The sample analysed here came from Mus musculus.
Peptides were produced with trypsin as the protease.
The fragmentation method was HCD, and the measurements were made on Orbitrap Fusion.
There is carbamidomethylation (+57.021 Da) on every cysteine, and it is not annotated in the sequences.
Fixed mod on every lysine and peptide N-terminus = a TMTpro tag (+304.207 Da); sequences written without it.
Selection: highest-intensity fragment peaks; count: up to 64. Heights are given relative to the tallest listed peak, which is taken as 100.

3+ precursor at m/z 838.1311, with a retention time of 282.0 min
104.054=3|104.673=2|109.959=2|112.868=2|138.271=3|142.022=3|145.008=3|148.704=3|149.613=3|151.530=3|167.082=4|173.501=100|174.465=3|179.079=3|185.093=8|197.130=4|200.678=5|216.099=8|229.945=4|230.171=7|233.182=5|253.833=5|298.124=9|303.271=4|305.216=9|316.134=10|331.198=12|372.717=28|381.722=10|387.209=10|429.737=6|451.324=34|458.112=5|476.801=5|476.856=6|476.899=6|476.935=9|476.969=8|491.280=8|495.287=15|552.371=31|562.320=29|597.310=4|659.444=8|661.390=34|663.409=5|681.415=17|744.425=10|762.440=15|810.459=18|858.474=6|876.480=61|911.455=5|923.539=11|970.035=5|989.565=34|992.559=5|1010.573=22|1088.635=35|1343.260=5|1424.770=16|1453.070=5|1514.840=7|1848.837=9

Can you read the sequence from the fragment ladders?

For precursor m/z 838.1311 and charge 3+: neutral mass 2511.371 Da.

y fragments, read from the C-terminus, starting with one water and one proton (19.018):
y1 451.324: +432.306 = K(+304.21)
y2 552.371: +101.047 = T
y3 681.415: +129.044 = E
y4 810.459: +129.044 = E
y5 923.539: +113.080 = L/I
y6 1010.573: +87.034 = S
y? 1424.770: +414.197 = a stretch that the mass alone does not identify
From the last y ion to the intact peptide (MH+): 1087.61 = a stretch that the mass alone does not identify

b ions in order from the N-terminus, measured from a proton (1.007):
b? 491.280: +490.273 = a gap (could be W, or A + D, or E + G, after taking off the terminal +304.21, in either order)
b? 562.320: +71.040 = A
b? 661.390: +99.070 = V
b? 762.440: +101.050 = T
b? 876.480: +114.040 = N
b? 989.565: +113.085 = L/I
b? 1088.635: +99.070 = V

From these steps alone: <490.273>AVTNLV<414.197>SLEETK. Any L could be I.

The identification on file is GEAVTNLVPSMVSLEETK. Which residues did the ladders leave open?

490.273 = [+304.2071]-GE (calculated 490.271)
414.197 = PSMV (calculated 414.194)
Total: 2511.375 Da calculated, 2511.371 Da from the precursor.

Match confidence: 99%
Assignments:
  104.054 Imm-M
  167.082 int. PS-18
  185.093 int. PS
  197.130 int. VP
  216.099 int. TN
  298.124 int. PSM-18
  305.216 whole tag
  316.134 int. PSM
  451.324 y1
  491.280 b2
  552.371 y2
  562.320 b3
  661.390 b4
  663.409 y3-18
  681.415 y3
  744.425 b5-18
  762.440 b5
  810.459 y4
  858.474 b6-18
  876.480 b6
  923.539 y5
  989.565 b7
  992.559 y6-18
  1010.573 y6
  1088.635 b8
  1424.770 y10